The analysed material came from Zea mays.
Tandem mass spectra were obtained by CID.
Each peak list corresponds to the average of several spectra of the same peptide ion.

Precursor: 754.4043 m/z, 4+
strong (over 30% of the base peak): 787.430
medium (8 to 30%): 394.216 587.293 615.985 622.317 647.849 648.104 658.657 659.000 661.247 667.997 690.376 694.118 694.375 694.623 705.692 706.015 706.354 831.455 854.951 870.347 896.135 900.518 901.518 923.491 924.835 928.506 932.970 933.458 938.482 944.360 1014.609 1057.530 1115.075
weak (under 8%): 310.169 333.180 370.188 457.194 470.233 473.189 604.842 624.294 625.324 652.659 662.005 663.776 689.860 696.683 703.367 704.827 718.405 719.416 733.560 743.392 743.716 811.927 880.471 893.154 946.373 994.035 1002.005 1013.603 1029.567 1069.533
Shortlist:
1. (ac)-AEPSPHPTVVLHAC(cam)LGVGHLIPMVELAK: 0.90
Modified residues: acetylation on the N-terminus and carbamidomethylation on C14
Elemental formula: C136H220N36O37S2
Calculated monoisotopic mass: 3013.5882 Da
Bond coverage: 9 of 27
Order not shown by the fragments: A1-E2, P3-T8, L11-A13, C14-G18, M23-K28
Fragment ions: 690.376 is y6; 787.430 is y7; 394.216 is y7^2; 900.518 is y8; 1013.603 is y9; 719.416 is y20^3; 924.835 is y26^3; 1057.530 is b10; 689.860 is b13^2; 932.970 is b18^2; 622.317 is b18^3; 667.997 is b19^3; 705.692 is b20^3; 743.392 is b21^3; 706.015 is b20^3 isotope; 706.354 is b20^3 2nd isotope; 743.716 is b21^3 isotope; 901.518 is y8 isotope; 933.458 is b18^2 isotope